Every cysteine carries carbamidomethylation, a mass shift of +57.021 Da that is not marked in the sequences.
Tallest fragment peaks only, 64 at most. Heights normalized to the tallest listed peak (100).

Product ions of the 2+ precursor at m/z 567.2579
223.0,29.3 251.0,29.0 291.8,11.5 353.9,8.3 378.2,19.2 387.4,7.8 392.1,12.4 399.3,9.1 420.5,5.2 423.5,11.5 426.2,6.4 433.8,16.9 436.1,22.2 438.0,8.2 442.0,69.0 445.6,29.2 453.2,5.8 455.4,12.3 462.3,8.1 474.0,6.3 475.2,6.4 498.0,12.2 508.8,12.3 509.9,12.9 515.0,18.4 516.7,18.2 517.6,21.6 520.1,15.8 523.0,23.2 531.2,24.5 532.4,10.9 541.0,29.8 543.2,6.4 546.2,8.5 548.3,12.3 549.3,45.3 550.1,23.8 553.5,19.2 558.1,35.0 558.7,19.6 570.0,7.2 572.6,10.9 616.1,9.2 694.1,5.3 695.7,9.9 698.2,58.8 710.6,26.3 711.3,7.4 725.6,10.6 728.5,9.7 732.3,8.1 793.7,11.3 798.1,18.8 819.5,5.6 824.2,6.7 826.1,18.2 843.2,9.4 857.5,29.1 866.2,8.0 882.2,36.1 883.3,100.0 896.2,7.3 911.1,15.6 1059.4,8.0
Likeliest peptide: SYGQQM[Oxidation]TFR
P(correct): 98%
PTMs: oxidation on M6 | Chemical formula: C48H72N14O16S | Calculated mass: 1132.4971 Da | Explained intensity: 32% | Cleavages seen: 3 of 8 | Protein: Maltose/maltodextrin transport system permease protein (C8U37_10499, A0A2T5INQ5) | Protein positions: 6-14
Marked peaks: y5 (698.2); y7 (883.3); y7++ (442.0); b2 (251.0); b4 (436.1); b6 (711.3); b5-H2O (546.2); b6-NH3 (694.1); a2 (223.0); parent-H2O++ (558.1)

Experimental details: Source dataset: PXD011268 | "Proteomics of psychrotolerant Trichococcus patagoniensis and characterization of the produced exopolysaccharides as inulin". The biological source of the sample is Trichococcus patagoniensis. Sample conditions: strain: DSM 18806T; material: cells; treatment: growth at 0 °C; extract: French press lysate, in-gel tryptic digest; fraction: gel slice d. Enzyme: trypsin. Instrument: LTQ Orbitrap, CID. Fragment m/z values are accurate only to about 0.5.